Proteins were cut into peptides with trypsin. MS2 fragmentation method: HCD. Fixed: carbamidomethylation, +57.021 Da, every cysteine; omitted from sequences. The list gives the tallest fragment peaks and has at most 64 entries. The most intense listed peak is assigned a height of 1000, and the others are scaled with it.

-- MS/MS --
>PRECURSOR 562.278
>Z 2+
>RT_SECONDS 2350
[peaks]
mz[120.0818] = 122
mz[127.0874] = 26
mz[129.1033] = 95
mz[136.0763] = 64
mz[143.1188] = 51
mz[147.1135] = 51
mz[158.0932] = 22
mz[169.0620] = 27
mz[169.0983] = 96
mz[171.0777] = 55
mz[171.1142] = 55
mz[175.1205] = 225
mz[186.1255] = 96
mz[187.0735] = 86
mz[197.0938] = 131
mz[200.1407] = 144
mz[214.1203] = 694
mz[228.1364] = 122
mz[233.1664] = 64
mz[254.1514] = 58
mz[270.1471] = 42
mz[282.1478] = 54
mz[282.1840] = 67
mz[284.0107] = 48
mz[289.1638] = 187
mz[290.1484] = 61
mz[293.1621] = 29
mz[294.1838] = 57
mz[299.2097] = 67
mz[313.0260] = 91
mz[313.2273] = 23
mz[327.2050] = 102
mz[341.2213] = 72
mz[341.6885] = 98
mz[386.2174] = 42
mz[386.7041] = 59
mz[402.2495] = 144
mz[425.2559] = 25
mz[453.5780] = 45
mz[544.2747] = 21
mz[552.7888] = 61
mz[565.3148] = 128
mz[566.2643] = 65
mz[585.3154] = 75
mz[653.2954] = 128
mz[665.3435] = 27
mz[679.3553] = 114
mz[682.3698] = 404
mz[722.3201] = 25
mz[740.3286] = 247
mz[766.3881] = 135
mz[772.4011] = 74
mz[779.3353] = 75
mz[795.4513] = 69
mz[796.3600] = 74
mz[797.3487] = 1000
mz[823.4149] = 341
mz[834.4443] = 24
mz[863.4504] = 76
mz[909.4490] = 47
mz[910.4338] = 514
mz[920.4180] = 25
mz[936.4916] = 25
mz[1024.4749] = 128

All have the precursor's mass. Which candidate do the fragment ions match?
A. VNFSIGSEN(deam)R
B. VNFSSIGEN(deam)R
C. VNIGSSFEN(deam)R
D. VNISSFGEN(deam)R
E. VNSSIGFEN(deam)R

Choose C, VNIGSSFEN(deam)R. Count the b and y ions that match: 5 for A, 5 for B, 10 for C, 7 for D and 6 for E.

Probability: 99%
Peak assignments: 120.0818 F immonium; 143.1188 int IG-28; 158.0932 y1-17; 171.1142 int IG; 175.1205 y1; 186.1255 a2; 197.0938 b2-17; 200.1407 int NI-28; 214.1203 b2; 228.1364 int NI; 290.1484 y2; 299.2097 a3; 327.2050 b3; 566.2643 y4; 653.2954 y5; 722.3201 y6-18; 740.3286 y6; 779.3353 y7-18; 797.3487 y7; 910.4338 y8; 1024.4749 y9